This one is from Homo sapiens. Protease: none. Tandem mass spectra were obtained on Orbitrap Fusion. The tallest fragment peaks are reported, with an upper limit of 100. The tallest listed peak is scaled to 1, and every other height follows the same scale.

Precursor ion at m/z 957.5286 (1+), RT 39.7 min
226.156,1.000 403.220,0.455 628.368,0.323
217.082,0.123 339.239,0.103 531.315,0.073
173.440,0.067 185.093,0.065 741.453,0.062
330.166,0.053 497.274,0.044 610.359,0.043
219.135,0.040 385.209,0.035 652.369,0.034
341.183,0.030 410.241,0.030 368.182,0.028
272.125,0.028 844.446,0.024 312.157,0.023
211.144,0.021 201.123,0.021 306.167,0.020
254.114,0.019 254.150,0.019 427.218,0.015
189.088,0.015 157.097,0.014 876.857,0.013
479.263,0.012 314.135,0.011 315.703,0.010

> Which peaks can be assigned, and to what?
219.14 y2, 306.17 y3, 403.22 y4, 531.32 y5, 628.37 y6, 741.45 y7, 217.08 b2, 330.17 b3, 427.22 b4, 652.37 b6, 201.12 y2-H2O, 385.21 y4-H2O, 610.36 y6-H2O, 189.09 a2, 157.10 internal PS-CO, 185.09 internal PS, 211.14 internal LP, 226.16 internal PK, 254.11 internal PSS-H2O, 272.13 internal PSS, 339.24 internal LPK, 410.24 internal PKPS, 497.27 internal PKPSS

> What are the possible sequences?
SELPKPSSI
Chance of being right: 0.99